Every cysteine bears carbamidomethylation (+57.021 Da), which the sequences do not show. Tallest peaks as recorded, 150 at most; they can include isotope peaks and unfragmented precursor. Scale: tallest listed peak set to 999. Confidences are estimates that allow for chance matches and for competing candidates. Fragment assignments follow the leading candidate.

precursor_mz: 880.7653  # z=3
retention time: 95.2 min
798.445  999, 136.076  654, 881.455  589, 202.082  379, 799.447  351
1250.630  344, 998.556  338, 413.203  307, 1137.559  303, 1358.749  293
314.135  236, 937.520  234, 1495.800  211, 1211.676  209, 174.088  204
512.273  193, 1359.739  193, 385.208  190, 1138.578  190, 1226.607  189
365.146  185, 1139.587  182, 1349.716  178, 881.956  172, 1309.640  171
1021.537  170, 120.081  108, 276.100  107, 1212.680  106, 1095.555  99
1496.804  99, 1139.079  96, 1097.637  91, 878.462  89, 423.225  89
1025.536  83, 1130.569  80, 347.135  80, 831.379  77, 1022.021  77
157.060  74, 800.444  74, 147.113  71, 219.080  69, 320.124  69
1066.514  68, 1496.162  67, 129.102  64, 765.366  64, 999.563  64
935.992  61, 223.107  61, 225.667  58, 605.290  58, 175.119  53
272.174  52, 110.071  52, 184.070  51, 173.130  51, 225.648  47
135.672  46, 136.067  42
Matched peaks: y1 = 175.119, y2 = 272.174, y7 = 798.445, y9 = 998.556, y10 = 1097.637, y11 = 1211.676, y12 = 1358.749, y13 = 1495.800, y18²⁺ = 1021.537, y20²⁺ = 1138.578, b2 = 202.082, b3 = 365.146, b2-H2O = 184.070, b3-H2O = 347.135, a2 = 174.088, int(FGD) = 320.124, imm(H) = 110.071, imm(F) = 120.081, imm(Y) = 136.076, y7 iso1 = 799.447, y7 iso2 = 800.444, y9 iso1 = 999.563, y20²⁺ iso1 = 1139.079, y20²⁺ iso2 = 1139.587, y11 iso1 = 1212.680, y13 iso1 = 1496.804
Putative peptide: NSYSFGDQFVHFNVSIPTNLTPR, firm, 99%
Modifications: none
Chemical formula: C120H174N32O36
Monoisotopic mass: 2639.2769 Da
Share of listed intensity explained: 52%
Bonds covered: 11 of 22
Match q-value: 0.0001
Protein match: Uncharacterized protein (LOC101262659, A0A3Q7EI96)
Protein's organism: Solanum lycopersicum
Measured neutral mass: 2639.274 Da

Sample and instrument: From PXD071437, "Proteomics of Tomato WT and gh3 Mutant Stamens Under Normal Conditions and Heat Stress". Sample species: Solanum lycopersicum. Recorded for this sample: strain: Micro-Tom; material: stamens from 10 mm floral buds. The digestion used trypsin. The mass spectrometer was Q Exactive.